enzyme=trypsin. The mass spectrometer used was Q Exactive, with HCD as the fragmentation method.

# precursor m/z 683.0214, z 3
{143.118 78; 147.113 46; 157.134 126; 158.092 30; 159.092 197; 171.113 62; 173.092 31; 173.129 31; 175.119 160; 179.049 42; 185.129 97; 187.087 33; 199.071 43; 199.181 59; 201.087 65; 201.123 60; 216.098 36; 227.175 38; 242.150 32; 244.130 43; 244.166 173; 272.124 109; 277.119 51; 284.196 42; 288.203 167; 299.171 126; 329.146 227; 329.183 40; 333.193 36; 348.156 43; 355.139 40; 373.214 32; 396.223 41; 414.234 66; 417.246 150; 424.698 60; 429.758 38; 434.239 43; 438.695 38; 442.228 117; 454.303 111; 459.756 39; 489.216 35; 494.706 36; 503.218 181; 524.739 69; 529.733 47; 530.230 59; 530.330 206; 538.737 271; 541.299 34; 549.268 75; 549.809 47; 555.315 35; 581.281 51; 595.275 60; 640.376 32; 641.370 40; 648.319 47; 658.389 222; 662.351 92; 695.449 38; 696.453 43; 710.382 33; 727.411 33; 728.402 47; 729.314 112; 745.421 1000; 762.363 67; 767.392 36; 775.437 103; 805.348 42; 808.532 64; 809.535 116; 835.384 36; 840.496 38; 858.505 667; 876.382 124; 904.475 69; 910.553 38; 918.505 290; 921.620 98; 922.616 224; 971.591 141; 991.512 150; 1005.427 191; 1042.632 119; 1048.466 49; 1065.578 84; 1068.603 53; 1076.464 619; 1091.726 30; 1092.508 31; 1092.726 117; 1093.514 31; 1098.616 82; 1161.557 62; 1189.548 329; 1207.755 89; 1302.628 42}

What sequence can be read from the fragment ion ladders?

Precursor m/z 683.0214 at 3+ works out to 2046.042 Da neutral mass.

y ladder, read from the C-terminal end, beginning with water plus a proton (19.018):
y1 175.119: +156.101 = R
y2 288.203: +113.084 = L/I
y3 417.246: +129.043 = E
y4 530.330: +113.084 = L/I
y5 658.389: +128.059 = Q
y6 745.421: +87.032 = S
y7 858.505: +113.084 = L/I
y8 971.591: +113.086 = L/I
y9 1042.632: +71.041 = A
Interval from the last y ion to the full peptide (MH+): 1004.42 = a gap (residues unknown)

Take a proton (1.007) as the start and read the b series from the N-terminus:
b2 201.087: +200.080 = a gap that may be A + E (this step gives no order)
b 729.314: +528.227 = a gap (residues unknown)
b 876.382: +147.068 = F
b 1005.427: +129.045 = E
b 1076.464: +71.037 = A
b 1189.548: +113.084 = L/I
b 1302.628: +113.080 = L/I

Result: (200.080 Da)(528.227 Da)FEALLSQLELR, incomplete where a mass is shown. L is written for L/I.

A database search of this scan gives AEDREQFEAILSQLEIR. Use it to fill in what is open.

The gap of 200.080 is AE, calculated 200.080.
The gap of 528.227 is DREQ, calculated 528.229.
Total: 2046.038 Da calculated, 2046.042 Da from the precursor.

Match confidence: very strong, 99%
Peak assignments: 157.13 int. AI-CO, 158.09 y1-NH3, 173.09 a2, 173.13 int. LS-CO, 175.12 y1, 185.13 int. AI, 199.18 int. IL-CO, 201.09 b2, 201.12 int. LS, 216.10 int. SQ, 227.18 int. IL, 242.15 int. QL, 277.12 int. FE, 288.20 y2, 329.18 int. LSQ, 348.16 int. FEA, 373.21 y6 2+, 417.25 y3, 429.76 y7 2+, 438.70 b7 2+, 494.71 b8-NH3 2+, 503.22 b8 2+, 529.73 b9-H2O 2+, 530.23 b9-H2O 2+ iso1, 530.33 y4, 538.74 b9 2+, 595.28 b10 2+, 640.38 y5-H2O, 658.39 y5, 727.41 y6-H2O, 729.31 b6, 745.42 y6, 840.50 y7-H2O, 858.51 y7, 876.38 b7, 971.59 y8, 1005.43 b8, 1042.63 y9, 1048.47 a9, 1076.46 b9, 1161.56 a10, 1189.55 b10, 1302.63 b11
Probable second peptide in the scan: EGWSELLDTWK (2+, m/z 682.33): 147.11 y1, 333.19 y2, 434.24 y3, 549.27 y4, 662.35 y5, 775.44 y6, 904.48 y7, 991.51 y8